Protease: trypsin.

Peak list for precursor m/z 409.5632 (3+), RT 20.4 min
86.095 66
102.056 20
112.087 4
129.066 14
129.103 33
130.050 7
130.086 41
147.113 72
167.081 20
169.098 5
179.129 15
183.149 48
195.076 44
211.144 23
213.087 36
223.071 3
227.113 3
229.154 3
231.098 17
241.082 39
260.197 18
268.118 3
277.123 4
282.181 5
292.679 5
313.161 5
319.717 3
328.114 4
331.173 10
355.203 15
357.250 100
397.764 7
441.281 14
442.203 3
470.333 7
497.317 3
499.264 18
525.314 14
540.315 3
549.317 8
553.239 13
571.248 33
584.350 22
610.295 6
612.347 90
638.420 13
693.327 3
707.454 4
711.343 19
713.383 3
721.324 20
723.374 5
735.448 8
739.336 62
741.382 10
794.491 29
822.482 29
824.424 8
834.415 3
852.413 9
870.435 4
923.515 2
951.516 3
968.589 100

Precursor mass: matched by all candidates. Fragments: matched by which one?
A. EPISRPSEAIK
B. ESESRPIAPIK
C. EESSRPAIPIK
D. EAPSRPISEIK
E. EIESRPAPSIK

C
In terms of matched b and y ions, the counts are 3 for A, 10 for B, 12 for C, 3 for D and 3 for E.

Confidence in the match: confident
Peaks accounted for:
imm(L/I)	86.095
a1	102.056
imm(R-NH3)	112.087
y1-H2O	129.103
y1-NH3	130.086
y1	147.113
internal PA	169.098
y3++	179.129
internal IP-CO	183.149
internal IP	211.144
a2	231.098
b2-H2O	241.082
y2	260.197
internal PAI	282.181
internal SSR-H2O	313.161
y6++	319.717
b3-H2O	328.114
internal SSR	331.173
y3	357.250
y7++	397.764
y8++	441.281
y4	470.333
y10-H2O++	540.315
y10++	549.317
b5-H2O	571.248
y6	638.420
b7-H2O	739.336
b8-H2O	852.413
b8	870.435
y9	968.589